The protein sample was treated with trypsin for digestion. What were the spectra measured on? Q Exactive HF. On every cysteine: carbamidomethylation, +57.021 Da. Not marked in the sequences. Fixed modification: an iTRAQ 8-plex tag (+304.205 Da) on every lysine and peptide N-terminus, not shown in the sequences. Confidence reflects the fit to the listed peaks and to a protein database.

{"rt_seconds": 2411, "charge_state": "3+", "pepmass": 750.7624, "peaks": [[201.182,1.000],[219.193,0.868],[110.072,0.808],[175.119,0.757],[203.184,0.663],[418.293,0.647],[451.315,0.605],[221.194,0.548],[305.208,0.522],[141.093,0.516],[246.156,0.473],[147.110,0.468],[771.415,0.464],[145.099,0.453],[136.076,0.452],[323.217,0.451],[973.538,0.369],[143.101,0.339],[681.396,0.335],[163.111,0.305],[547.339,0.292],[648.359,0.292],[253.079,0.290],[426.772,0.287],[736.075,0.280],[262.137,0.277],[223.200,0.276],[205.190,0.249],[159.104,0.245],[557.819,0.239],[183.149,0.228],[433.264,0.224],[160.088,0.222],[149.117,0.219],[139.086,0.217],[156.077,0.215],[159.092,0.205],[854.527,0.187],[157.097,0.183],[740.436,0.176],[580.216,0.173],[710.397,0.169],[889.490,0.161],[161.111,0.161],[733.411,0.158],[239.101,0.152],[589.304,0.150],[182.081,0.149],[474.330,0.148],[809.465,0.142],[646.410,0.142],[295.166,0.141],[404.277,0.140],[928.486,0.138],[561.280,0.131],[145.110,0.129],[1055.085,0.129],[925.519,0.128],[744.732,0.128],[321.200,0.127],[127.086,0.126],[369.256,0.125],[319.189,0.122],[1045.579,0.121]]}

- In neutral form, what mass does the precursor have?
  M = (m/z − 1.00728) × 3 = 2249.265 Da.

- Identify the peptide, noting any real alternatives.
  * LEVQDTGKPIWEAR, probability 99%

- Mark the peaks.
  y1 +R at 175.119; y2 +A at 246.156; y4 +WE at 561.280; y6 +PI at 771.415; y9²⁺ +TGK at 681.396; b1 +L at 418.293; b2 +E at 547.339; b3 +V at 646.410; b5 +QD at 889.490; b8²⁺ +TGK at 740.436; Imm-W at 159.092

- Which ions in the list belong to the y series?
  y1, y2, y4, y6 and y9.

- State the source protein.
  Betaine aldehyde dehydrogenase (BADH, A0A1S6KYJ7), residues 104 to 117.